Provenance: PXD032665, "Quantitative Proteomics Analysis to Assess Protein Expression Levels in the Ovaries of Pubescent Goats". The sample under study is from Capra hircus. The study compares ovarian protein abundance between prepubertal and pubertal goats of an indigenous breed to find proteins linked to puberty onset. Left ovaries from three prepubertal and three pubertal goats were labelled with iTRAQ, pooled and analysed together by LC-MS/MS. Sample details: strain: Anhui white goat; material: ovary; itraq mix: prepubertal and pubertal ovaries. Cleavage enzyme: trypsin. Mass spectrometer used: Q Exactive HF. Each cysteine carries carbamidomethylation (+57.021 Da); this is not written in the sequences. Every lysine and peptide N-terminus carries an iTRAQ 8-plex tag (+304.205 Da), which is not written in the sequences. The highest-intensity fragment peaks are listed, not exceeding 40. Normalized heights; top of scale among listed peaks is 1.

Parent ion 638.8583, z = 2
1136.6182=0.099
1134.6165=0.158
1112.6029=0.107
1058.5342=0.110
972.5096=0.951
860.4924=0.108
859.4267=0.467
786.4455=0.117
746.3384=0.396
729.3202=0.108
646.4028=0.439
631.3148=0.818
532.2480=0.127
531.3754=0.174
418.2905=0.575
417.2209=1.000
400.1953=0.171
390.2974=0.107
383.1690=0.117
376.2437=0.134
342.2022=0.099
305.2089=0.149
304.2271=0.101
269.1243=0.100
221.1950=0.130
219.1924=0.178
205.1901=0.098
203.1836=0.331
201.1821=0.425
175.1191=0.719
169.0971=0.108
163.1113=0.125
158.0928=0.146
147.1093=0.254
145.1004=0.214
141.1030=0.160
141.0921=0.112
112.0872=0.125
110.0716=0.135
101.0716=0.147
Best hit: LLDVN[Deamidated]NQR - 99%
PTMs: deamidation on N5
Theoretical neutral mass: 1275.7090 Da
Error: -5.4 ppm
From protein: Agrin (AGRN, A0A452DTQ8)
Species: Capra hircus
Precursor neutral mass: 1275.702 Da
Stretches of unproven order: N6-Q7
Assigned peaks: 175.1191 is y1+, 417.2209 is y3+, 532.2480 is y4+, 631.3148 is y5+, 746.3384 is y6+, 859.4267 is y7+, 418.2905 is b1+, 531.3754 is b2+, 646.4028 is b3+, 860.4924 is b5+, 158.0928 is y1-NH3+, 400.1953 is y3-NH3+, 729.3202 is y6-NH3+, 390.2974 is a1+, 101.0716 is imm Q, 112.0872 is imm R-NH3, 305.2089 is tag ion